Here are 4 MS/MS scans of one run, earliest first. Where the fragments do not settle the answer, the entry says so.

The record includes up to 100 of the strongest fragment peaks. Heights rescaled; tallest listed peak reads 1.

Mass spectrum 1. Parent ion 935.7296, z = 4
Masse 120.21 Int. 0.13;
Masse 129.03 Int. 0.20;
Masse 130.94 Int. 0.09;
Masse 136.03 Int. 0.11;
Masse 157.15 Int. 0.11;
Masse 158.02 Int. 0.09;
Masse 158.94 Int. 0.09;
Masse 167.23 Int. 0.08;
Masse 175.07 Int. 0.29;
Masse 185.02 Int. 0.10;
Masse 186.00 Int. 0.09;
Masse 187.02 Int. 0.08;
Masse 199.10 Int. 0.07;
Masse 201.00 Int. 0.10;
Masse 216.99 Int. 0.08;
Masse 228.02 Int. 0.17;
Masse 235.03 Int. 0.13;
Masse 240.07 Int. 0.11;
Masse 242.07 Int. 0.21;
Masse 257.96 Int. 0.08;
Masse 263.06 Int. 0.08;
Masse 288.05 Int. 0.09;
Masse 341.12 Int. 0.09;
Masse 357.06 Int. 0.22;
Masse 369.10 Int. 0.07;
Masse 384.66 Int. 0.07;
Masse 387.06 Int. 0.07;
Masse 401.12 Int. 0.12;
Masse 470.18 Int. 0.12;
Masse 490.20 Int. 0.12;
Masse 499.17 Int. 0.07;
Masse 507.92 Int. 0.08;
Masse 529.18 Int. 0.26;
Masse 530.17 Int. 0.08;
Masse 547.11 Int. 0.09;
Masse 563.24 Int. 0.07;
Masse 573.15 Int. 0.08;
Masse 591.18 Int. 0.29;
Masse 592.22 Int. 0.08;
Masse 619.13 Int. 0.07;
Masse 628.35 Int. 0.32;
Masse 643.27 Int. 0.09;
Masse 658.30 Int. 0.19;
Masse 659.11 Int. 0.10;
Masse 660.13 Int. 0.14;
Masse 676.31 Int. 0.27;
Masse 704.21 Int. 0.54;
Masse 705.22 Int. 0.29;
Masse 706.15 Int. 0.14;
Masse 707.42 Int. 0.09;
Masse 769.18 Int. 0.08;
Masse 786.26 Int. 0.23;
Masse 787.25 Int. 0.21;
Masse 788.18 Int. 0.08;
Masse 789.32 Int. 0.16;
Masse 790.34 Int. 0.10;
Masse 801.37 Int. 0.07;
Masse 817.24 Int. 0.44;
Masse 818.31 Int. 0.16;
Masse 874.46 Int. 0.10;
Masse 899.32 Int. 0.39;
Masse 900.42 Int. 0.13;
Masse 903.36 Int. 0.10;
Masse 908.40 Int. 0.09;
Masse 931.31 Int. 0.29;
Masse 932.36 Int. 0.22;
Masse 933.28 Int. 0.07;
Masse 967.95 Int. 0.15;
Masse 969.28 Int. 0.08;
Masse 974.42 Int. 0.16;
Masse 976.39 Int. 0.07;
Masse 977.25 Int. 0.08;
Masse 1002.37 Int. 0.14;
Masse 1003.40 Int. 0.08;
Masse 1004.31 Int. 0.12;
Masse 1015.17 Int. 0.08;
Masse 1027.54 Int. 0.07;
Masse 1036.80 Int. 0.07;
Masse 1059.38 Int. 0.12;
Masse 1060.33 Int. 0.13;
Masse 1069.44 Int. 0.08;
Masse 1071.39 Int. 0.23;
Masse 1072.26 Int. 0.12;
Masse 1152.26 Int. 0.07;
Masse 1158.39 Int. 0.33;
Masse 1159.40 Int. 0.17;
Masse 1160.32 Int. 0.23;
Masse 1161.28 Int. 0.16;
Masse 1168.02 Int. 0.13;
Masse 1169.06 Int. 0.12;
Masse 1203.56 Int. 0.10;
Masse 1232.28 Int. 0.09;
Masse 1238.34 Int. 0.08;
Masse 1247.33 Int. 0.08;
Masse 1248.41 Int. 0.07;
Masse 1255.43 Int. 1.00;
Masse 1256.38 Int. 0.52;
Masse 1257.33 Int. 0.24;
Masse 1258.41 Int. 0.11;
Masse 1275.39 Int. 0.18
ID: RVYATILNAGTN(deam)TDGFKEQGVTFPSGDIQEQLIR
Est. probability: 0.55
Not ruled out: RVYATILN(deam)AGTNTDGFKEQGVTFPSGDIQEQLIR - 0.20; RVYATILNAGTNTDGFKEQ(deam)GVTFPSGDIQEQLIR - 0.15; RVYATILNAGTNTDGFKEQGVTFPSGDIQ(deam)EQLIR - 0.05
Matched peaks, taking the likeliest candidate:
136.03 → imm(Y)
175.07 → y1
201.00 → y3++ or b3-H2O++
228.02 → a2
288.05 → y2
401.12 → y3
490.20 → b4
529.18 → y4
573.15 → b5-H2O
591.18 → b5
592.22 → b5 iso1
628.35 → y11++
658.30 → y5
659.11 → y5 iso1
704.21 → b6
705.22 → b6 iso1
769.18 → y6-NH3
786.26 → y6
789.32 → a7
817.24 → b7
818.31 → b7 iso1
899.32 → y7
900.42 → y7 iso1
931.31 → b8
932.36 → b8 iso1
967.95 → b18-H2O++
974.42 → a9
1002.37 → b9
1003.40 → b9 iso1
1059.38 → b10
1060.33 → b20-H2O++
1069.44 → b20++
1071.39 → y9
1072.26 → y9 iso1
1158.39 → y10
1159.40 → y10 iso1
1255.43 → y11
1256.38 → y11 iso1
1275.39 → b12

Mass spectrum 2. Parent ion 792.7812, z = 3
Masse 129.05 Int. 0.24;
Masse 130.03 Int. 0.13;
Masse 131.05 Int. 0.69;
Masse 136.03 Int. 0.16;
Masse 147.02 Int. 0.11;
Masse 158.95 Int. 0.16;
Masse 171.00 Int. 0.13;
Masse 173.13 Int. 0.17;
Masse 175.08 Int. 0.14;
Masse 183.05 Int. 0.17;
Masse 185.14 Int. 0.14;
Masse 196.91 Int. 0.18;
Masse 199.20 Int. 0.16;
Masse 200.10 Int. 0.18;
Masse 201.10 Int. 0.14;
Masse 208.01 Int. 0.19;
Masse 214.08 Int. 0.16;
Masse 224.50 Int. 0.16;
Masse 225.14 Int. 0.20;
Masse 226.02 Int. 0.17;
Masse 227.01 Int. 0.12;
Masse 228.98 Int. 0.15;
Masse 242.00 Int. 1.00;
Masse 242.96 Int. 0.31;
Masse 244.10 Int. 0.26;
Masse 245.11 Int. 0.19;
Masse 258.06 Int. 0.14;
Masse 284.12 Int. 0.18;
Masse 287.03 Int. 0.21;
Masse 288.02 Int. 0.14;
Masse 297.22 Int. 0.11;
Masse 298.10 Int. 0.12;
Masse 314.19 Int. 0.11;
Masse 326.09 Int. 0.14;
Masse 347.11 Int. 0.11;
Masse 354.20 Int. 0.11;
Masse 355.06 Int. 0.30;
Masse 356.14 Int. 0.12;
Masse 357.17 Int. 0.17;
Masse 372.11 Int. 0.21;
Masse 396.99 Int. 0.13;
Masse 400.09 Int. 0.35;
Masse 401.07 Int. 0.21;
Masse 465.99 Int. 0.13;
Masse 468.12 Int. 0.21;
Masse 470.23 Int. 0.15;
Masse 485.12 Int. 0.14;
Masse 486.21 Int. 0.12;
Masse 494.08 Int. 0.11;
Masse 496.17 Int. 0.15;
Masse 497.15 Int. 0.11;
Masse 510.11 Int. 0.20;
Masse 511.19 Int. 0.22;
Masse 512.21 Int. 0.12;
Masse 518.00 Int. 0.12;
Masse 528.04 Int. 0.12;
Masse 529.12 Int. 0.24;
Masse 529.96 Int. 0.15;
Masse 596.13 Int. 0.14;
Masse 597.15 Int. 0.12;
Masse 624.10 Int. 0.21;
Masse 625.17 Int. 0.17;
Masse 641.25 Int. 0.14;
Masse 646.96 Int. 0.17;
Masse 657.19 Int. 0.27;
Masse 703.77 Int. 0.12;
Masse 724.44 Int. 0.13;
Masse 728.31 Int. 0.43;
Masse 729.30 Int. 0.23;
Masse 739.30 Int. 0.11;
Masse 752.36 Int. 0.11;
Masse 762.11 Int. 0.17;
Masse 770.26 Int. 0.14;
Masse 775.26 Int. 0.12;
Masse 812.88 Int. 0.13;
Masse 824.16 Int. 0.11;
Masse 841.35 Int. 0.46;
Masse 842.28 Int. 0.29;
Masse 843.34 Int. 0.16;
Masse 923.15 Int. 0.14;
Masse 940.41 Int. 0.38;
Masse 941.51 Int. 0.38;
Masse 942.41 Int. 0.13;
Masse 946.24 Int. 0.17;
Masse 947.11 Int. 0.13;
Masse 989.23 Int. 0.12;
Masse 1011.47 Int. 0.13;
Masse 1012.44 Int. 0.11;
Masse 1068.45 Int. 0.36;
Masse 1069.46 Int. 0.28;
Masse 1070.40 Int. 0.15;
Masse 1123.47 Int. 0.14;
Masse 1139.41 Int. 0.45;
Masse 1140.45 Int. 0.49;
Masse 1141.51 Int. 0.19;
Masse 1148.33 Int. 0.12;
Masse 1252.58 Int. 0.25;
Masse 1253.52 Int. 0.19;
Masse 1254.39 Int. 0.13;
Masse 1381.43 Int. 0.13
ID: LQLN(deam)GNLQLELAQVLAQERPK
Est. probability: 0.95
Not ruled out: none in contention
Matched peaks:
147.02 → y1
242.00 → b2
355.06 → b3
400.09 → y3
510.11 → b5-NH3
511.19 → y4-H2O
529.12 → y4
641.25 → b6
657.19 → y5
728.31 → y6
729.30 → y6 iso1
841.35 → y7
842.28 → y7 iso1
940.41 → y8
1011.47 → y18++
1068.45 → y9
1069.46 → y9 iso1
1139.41 → y10
1252.58 → y11
1253.52 → y11 iso1

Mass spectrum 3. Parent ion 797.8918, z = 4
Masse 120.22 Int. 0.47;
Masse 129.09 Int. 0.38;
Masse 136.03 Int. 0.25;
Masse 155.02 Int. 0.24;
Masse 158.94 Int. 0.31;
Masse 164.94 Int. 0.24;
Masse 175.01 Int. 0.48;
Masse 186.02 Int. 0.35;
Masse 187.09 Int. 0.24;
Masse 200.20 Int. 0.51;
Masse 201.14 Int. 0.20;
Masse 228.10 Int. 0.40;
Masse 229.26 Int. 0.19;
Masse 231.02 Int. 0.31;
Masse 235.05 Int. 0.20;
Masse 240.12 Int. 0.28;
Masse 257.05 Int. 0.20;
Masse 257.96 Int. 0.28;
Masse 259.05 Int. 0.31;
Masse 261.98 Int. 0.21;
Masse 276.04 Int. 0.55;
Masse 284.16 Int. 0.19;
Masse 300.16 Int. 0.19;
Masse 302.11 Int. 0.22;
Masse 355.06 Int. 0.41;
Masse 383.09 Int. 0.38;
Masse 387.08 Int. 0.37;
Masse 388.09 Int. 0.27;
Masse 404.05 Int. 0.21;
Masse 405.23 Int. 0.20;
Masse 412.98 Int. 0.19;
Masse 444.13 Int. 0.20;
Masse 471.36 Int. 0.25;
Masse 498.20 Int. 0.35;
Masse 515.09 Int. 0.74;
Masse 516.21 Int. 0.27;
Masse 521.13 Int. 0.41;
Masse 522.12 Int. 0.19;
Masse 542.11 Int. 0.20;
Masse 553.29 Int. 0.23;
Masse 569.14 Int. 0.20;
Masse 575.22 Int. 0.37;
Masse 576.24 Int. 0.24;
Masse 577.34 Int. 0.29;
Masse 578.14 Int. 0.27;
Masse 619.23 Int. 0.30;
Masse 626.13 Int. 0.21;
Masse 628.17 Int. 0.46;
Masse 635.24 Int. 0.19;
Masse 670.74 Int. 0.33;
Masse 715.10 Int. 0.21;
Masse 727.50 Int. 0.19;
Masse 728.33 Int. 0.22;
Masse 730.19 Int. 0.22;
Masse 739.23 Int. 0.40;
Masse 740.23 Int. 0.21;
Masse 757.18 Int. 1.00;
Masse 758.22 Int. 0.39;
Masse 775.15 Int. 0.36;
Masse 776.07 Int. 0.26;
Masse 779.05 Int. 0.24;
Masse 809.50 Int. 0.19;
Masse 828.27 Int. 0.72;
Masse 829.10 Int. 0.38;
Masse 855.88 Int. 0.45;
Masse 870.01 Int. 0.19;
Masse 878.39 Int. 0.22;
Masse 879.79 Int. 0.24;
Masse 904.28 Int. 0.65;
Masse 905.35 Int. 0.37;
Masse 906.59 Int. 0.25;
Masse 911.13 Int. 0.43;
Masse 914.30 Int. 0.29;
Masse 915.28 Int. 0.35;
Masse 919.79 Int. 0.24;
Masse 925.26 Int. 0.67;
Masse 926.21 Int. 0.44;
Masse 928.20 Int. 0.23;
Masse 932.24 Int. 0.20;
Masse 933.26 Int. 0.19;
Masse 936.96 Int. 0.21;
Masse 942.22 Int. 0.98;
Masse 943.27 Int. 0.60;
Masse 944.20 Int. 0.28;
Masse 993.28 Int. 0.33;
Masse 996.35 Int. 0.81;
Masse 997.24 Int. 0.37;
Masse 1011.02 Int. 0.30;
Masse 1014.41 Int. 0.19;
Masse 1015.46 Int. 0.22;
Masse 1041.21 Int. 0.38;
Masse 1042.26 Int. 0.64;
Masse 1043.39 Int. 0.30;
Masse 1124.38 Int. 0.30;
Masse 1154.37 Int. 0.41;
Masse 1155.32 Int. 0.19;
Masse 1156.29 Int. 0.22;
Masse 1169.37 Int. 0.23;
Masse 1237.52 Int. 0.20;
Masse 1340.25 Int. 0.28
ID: RQN(deam)DLEANVQFQQYLADLHEAETWIR
Est. probability: 0.65
Not ruled out: RQ(deam)NDLEANVQFQQYLADLHEAETWIR - 0.30
Matched peaks, taking the likeliest candidate:
136.03 → imm(Y)
158.94 → imm(W)
175.01 → y1
257.05 → a2
257.96 → b4++
515.09 → b4
516.21 → b4 iso1
521.13 → b9++ or y8++
575.22 → y4
628.17 → b5
635.24 → y10++
670.74 → y11++
739.23 → b6-H2O
757.18 → b6
758.22 → b6 iso1
775.15 → y6
828.27 → b7
829.10 → b7 iso1
904.28 → y7
905.35 → y7 iso1
914.30 → a8
925.26 → b15++ or b8-NH3
936.96 → y15++
942.22 → b8
943.27 → b8 iso1
1124.38 → y18++
1154.37 → y9
1155.32 → y9 iso1
1169.37 → b10

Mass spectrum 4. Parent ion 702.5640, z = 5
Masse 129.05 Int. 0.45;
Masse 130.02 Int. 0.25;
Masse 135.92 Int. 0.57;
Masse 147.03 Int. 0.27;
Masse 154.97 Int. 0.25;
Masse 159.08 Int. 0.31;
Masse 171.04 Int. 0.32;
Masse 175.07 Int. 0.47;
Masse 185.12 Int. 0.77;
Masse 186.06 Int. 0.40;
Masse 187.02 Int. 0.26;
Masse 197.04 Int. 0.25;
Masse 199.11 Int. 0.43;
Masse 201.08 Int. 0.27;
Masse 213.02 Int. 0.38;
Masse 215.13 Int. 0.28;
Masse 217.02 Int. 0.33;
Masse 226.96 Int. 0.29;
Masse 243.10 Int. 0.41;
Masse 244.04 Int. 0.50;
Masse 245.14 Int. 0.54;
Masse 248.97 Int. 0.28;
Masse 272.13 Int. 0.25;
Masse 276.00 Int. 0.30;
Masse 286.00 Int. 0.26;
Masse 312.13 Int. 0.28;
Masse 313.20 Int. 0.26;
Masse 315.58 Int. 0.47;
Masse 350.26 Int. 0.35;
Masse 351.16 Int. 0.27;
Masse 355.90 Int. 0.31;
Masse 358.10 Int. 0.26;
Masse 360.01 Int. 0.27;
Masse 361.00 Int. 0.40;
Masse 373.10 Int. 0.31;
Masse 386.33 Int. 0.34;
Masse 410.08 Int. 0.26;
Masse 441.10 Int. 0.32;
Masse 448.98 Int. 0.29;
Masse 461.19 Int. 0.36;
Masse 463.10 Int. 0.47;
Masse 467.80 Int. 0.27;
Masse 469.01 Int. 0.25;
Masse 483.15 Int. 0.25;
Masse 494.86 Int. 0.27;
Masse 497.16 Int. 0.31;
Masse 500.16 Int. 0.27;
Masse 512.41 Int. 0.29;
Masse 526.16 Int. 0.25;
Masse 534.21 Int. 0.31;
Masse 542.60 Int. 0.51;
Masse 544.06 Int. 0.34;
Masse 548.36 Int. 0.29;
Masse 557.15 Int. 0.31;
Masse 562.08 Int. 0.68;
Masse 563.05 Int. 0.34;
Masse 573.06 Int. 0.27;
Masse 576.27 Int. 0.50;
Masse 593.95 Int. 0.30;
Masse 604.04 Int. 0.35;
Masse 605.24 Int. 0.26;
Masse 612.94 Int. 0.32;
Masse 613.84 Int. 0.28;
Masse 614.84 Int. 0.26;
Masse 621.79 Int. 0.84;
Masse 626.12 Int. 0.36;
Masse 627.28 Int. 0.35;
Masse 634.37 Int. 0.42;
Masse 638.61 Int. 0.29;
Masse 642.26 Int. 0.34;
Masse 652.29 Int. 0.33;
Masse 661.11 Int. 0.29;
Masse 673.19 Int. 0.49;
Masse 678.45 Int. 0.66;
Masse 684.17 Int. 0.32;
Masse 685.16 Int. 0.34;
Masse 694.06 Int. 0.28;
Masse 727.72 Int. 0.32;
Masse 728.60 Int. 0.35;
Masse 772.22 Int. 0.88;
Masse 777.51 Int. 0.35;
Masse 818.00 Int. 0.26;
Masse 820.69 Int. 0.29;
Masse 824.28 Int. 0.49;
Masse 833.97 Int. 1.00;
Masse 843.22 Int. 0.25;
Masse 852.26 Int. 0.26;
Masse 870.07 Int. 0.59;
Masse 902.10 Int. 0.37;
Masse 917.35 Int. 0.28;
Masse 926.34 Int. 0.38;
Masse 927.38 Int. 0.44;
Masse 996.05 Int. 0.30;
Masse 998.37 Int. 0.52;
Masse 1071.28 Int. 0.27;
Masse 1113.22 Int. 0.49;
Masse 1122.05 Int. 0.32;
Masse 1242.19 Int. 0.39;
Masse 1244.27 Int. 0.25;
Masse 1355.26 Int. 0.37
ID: VPN(deam)HLPLPGPPFSFQNVLVVLEDKEDEHNAR
Est. probability: 0.95
Not ruled out: none in contention
Matched peaks:
175.07 → y1
197.04 → b2
248.97 → y4++
312.13 → b3
360.01 → y3
448.98 → b4
497.16 → y4
512.41 → b10++
562.08 → b5
626.12 → y5
634.37 → b12++
772.22 → b7
852.26 → b8-NH3 or y7-H2O
870.07 → y7
926.34 → b9
998.37 → y8
1113.22 → y9
1242.19 → y10
1355.26 → y11

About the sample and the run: The biological source of the sample is Homo sapiens. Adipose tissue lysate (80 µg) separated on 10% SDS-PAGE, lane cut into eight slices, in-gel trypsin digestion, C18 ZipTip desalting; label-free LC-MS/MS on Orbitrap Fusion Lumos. Sample details: run type: fraction series; material: subcutaneous adipose tissue; fraction: gel slice 1. The digesting enzyme was trypsin. MS/MS acquired on Orbitrap Fusion Lumos. Fragments were measured at unit resolution, so match them within 0.5 m/z.